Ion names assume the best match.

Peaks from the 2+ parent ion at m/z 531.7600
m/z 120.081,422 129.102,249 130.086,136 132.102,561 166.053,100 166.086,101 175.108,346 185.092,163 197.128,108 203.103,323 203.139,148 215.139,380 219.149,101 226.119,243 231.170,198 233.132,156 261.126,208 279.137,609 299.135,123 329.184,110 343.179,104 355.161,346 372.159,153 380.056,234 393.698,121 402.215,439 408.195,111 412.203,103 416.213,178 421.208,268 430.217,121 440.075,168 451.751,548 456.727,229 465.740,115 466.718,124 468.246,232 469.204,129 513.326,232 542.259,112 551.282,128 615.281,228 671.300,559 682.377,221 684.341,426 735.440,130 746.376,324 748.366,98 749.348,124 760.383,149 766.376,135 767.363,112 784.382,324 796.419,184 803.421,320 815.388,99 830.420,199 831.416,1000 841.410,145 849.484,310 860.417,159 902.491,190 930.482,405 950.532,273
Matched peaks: 132.102 = y1, 279.137 = y2, 746.376 = y6, 860.417 = y7, 203.103 = b2, 542.259 = b5, 671.300 = b6, 784.382 = b7, 215.139 = y2-CH4SO, 261.126 = y2-H2O, 682.377 = y6-CH4SO, 796.419 = y7-CH4SO, 185.092 = b2-H2O, 299.135 = b3-H2O, 766.376 = b7-H2O, 767.363 = b7-NH3, 175.108 = a2, 355.161 = int PQE, 468.246 = int PQEL, 469.204 = int NPQE, 615.281 = int PQELM(ox)
Peptide candidates:
- TTNPQELM(ox)L [99%]
Modified residues: oxidation on M8
Elemental formula: C44H75N11O17S
Matched intensity: 38%
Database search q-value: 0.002
Precursor neutral mass: 1061.505 Da
Residues the ladder does not order: P4-Q5

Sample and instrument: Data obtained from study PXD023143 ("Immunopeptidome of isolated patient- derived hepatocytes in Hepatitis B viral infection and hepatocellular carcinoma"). Sample from Homo sapiens. Sample details: extract: HLA-I bound peptides (immunoprecipitation). The samples were not digested with a protease. The peptide ions were fragmented by HCD; the mass spectrometer was Orbitrap Fusion Lumos.